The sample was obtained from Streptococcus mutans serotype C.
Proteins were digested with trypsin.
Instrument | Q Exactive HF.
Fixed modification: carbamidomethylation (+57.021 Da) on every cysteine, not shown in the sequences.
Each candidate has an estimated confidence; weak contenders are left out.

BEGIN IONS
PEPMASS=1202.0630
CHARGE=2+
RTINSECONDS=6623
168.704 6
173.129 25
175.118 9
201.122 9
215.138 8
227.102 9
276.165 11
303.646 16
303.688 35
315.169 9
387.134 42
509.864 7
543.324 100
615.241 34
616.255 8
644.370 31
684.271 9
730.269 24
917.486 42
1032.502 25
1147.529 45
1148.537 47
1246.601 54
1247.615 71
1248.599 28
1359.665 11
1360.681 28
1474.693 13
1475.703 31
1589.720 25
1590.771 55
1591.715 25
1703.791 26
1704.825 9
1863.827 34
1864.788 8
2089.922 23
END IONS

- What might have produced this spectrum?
  SLNPECLDDIVDDSWTPAVTR
Match confidence: 0.99

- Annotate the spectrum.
  175.118 [y1 +R] | 276.165 [y2 +T] | 543.324 [y5 +PAV] | 644.370 [y6 +T] | 917.486 [y8 +SW] | 1032.502 [y9 +D] | 1147.529 [y10 +D] | 1246.601 [y11 +V] | 1359.665 [y12 +I] | 1474.693 [y13 +D] | 1589.720 [y14 +D] | 201.122 [b2 +SL] | 315.169 [b3 +N] | 684.271 [b6-NH3] | 173.129 [a2] | 227.102 [int PE] | 387.134 [int PEC] | 615.241 [int PECLD] | 730.269 [int PECLDD] | 1148.537 [y10 M+1]

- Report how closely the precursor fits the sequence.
  The error is +2.3 ppm, given a calculated m/z of 1202.0603.